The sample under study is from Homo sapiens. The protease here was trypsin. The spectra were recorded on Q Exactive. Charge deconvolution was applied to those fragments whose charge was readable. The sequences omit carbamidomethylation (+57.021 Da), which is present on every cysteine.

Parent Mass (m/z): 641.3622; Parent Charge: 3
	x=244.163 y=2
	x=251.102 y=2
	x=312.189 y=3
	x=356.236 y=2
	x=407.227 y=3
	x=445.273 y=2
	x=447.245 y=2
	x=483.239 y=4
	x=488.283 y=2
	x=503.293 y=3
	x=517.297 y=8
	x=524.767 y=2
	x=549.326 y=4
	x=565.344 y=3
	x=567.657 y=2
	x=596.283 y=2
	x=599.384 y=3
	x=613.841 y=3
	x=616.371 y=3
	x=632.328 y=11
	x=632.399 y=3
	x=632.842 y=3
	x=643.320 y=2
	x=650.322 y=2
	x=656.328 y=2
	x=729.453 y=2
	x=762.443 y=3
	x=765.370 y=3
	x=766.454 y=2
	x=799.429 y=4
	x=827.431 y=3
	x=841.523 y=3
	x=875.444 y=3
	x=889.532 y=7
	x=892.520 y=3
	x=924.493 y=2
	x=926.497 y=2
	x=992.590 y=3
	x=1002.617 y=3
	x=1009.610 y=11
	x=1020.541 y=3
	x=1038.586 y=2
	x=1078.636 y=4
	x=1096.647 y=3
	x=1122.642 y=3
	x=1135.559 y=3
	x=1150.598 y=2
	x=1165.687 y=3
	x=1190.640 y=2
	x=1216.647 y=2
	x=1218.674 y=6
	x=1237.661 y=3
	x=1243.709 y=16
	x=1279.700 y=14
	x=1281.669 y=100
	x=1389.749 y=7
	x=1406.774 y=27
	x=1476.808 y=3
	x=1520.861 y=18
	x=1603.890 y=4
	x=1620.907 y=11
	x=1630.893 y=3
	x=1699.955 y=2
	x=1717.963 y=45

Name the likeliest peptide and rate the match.
GFPTIYFSPANKKLNPK (prob. 0.99)

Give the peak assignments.
1717.963 is y15+; 1406.774 is y12+; 1243.709 is y11+; 1620.907 is y14+; 1009.610 is y9+; 1389.749 is y12-NH3+; 1078.636 is y10-H2O+; 1603.890 is y14-NH3+; 599.384 is y5+; 841.523 is y7+; 1096.647 is y10+; 992.590 is y9-NH3+; 312.189 is internal-PTI; 613.841 is y11-NH3++; 244.163 is y2+; 1699.955 is y15-H2O+

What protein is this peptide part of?
Protein disulfide-isomerase A3 (PDIA3, P30101), residues 449 to 465.

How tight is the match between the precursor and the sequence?
By calculation the m/z is 641.3560, which means an error of +9.7 ppm.